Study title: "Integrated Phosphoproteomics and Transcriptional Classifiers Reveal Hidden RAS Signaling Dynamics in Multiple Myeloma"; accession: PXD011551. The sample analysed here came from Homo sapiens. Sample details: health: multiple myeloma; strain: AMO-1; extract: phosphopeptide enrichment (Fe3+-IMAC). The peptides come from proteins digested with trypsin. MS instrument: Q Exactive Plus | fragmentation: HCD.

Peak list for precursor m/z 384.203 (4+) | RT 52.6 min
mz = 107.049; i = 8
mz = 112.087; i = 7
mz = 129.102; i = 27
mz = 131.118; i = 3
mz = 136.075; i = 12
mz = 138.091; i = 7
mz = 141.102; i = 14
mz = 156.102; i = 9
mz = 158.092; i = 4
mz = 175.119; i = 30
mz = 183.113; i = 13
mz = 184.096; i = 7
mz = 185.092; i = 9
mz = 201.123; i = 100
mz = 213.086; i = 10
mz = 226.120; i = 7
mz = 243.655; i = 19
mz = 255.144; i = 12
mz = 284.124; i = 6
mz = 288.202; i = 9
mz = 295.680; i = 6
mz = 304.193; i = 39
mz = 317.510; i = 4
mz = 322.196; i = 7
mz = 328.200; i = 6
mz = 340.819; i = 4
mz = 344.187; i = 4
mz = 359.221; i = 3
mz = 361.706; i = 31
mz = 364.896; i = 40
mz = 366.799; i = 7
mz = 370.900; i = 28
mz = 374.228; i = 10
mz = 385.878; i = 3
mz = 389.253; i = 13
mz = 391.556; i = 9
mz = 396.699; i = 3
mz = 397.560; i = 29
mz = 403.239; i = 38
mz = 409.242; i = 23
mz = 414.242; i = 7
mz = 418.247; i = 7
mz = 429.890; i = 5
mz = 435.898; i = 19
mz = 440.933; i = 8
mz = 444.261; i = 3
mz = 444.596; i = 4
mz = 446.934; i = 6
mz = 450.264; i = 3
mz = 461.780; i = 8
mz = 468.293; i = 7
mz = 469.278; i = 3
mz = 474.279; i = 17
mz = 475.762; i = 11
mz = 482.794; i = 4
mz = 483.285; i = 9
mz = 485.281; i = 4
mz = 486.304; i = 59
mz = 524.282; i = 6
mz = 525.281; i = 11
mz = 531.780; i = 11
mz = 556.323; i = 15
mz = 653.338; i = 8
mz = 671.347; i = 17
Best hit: DLDKPRRS[Phospho]PTLR (confidence 0.99)
Elemental formula: C61H109N22O22P
Calculated mass: 1532.7824 Da
Precursor neutral mass: 1532.783 Da
Identified fragments:
mz = 107.049; i = 8; label = n/a
mz = 112.087; i = 7; label = R-NH3 immonium
mz = 129.102; i = 27; label = n/a
mz = 131.118; i = 3; label = n/a
mz = 136.075; i = 12; label = n/a
mz = 138.091; i = 7; label = n/a
mz = 141.102; i = 14; label = n/a
mz = 156.102; i = 9; label = n/a
mz = 158.092; i = 4; label = y(1)-NH3
mz = 175.119; i = 30; label = y(1)
mz = 183.113; i = 13; label = n/a
mz = 184.096; i = 7; label = n/a
mz = 185.092; i = 9; label = n/a
mz = 201.123; i = 100; label = a(2)
mz = 213.086; i = 10; label = n/a
mz = 226.120; i = 7; label = n/a
mz = 243.655; i = 19; label = y(4)++
mz = 255.144; i = 12; label = n/a
mz = 284.124; i = 6; label = n/a
mz = 288.202; i = 9; label = y(2)
mz = 295.680; i = 6; label = n/a
mz = 304.193; i = 39; label = n/a
mz = 317.510; i = 4; label = n/a
mz = 322.196; i = 7; label = n/a
mz = 328.200; i = 6; label = n/a
mz = 340.819; i = 4; label = n/a
mz = 344.187; i = 4; label = n/a
mz = 359.221; i = 3; label = n/a
mz = 361.706; i = 31; label = n/a
mz = 364.896; i = 40; label = n/a
mz = 366.799; i = 7; label = n/a
mz = 370.900; i = 28; label = n/a
mz = 374.228; i = 10; label = n/a
mz = 385.878; i = 3; label = n/a
mz = 389.253; i = 13; label = y(3)
mz = 391.556; i = 9; label = n/a
mz = 396.699; i = 3; label = y(6)-NH3++
mz = 397.560; i = 29; label = y(9)+++
mz = 403.239; i = 38; label = n/a
mz = 409.242; i = 23; label = n/a
mz = 414.242; i = 7; label = n/a
mz = 418.247; i = 7; label = n/a
mz = 429.890; i = 5; label = n/a
mz = 435.898; i = 19; label = y(10)+++
mz = 440.933; i = 8; label = n/a
mz = 444.261; i = 3; label = n/a
mz = 444.596; i = 4; label = n/a
mz = 446.934; i = 6; label = n/a
mz = 450.264; i = 3; label = n/a
mz = 461.780; i = 8; label = n/a
mz = 468.293; i = 7; label = y(4)-H2O
mz = 469.278; i = 3; label = y(4)-NH3
mz = 474.279; i = 17; label = n/a
mz = 475.762; i = 11; label = b(8)-H3PO4++
mz = 482.794; i = 4; label = y(8)-H3PO4++
mz = 483.285; i = 9; label = n/a
mz = 485.281; i = 4; label = n/a
mz = 486.304; i = 59; label = y(4)
mz = 524.282; i = 6; label = b(9)-H3PO4++
mz = 525.281; i = 11; label = n/a
mz = 531.780; i = 11; label = y(8)++
mz = 556.323; i = 15; label = n/a
mz = 653.338; i = 8; label = y(10)++
mz = 671.347; i = 17; label = b(11)-H2O++